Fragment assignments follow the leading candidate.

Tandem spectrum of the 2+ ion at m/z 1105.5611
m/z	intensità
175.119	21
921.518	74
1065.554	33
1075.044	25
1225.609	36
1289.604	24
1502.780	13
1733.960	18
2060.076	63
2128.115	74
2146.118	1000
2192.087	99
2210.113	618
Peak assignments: {"175.119": "y1", "921.518": "y8", "1225.609": "b11-CH4SO", "1289.604": "b11", "1502.780": "y13-NH3", "1733.960": "y15", "2210.113": "prec"}
Proposed peptide: EM[+15.9949]AETLRDVIDSNIFVVSR (about even, 60%)

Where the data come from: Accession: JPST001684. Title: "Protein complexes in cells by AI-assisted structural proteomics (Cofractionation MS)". Origin (species): Bacillus subtilis subsp. subtilis str. 168. Proteins were cut into peptides with trypsin. Data were collected on Q Exactive.